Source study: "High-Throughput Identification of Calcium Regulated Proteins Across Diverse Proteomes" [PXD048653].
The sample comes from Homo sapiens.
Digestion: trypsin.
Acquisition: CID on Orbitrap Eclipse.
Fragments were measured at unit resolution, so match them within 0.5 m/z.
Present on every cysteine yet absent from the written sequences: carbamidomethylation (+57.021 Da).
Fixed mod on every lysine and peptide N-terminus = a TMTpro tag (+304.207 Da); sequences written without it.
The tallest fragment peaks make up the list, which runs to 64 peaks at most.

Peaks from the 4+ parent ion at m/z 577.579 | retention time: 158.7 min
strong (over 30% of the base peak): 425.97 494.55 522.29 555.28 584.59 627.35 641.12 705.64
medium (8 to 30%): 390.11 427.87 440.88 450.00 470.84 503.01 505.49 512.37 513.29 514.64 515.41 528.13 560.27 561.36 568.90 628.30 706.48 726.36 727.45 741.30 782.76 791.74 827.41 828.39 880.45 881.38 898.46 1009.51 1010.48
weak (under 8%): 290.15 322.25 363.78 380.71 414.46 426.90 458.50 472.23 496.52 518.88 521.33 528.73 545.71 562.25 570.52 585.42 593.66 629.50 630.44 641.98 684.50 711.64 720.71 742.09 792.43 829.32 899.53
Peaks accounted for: 322.25 y2 | 512.37 y3 | 627.35 y4 | 726.36 y5 | 363.78 y5 2+ | 827.41 y6 | 898.46 y7 | 450.00 y7 2+ | 514.64 y8 2+ | 425.97 b2 2+ | 503.01 b4 2+ | 584.59 b5 2+ | 641.12 b6 2+ | 705.64 b7 2+ | 741.30 b8 2+ | 791.74 b9 2+ | 440.88 y7-H2O 2+ | 1010.48 y8-NH3 | 628.30 y4 isotope | 727.45 y5 isotope | 828.39 y6 isotope
Candidate: LKPGYLEATVDW(kyn)FR
Assignment confidence: fairly confident, 90%
Alternative assignments: n/a
Formula: C96[13C]14H169N21[15N]4O28
Cleavages seen: 10 of 13
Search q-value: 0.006
Source protein: Inorganic pyrophosphatase (PPA1, Q15181)
Protein's organism: Homo sapiens
Measured neutral mass: 2306.287 Da